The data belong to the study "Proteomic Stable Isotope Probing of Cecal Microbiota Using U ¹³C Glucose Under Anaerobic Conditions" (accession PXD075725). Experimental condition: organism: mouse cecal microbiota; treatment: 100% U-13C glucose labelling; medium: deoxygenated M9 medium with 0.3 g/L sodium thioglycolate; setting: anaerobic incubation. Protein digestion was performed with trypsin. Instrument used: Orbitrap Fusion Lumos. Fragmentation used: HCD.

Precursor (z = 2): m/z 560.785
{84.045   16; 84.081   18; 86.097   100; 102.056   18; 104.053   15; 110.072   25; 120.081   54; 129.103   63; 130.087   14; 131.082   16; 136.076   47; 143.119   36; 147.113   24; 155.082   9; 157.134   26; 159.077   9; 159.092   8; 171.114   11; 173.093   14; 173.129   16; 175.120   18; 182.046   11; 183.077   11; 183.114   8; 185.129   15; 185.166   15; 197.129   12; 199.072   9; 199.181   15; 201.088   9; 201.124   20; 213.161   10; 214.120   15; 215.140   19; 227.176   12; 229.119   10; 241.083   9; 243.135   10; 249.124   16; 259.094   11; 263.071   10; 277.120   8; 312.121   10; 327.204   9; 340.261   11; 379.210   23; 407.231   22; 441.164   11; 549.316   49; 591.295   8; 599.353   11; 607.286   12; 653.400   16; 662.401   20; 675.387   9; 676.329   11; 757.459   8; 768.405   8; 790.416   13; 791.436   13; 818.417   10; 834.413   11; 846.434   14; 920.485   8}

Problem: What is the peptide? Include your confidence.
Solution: EAEELGIGFR
Certainty: confident, 99%
Lower-ranked matches: n/a

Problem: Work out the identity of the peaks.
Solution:
175.120,y1
379.210,y3
549.316,y5
662.401,y6
791.436,y7
920.485,y8
201.088,b2
183.077,b2-H2O
312.121,b3-H2O
441.164,b4-H2O
102.056,a1
173.093,a2
84.045,immonium E-H2O
86.097,immonium L/I
120.081,immonium F

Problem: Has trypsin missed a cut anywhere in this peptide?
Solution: There are none.

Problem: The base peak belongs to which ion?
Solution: Identity of m/z 86.097: immonium L/I - the immonium ion of leucine or isoleucine.

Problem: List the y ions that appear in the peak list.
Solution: y1, y3, y5, y6, y7 and y8.

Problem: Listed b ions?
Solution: b2.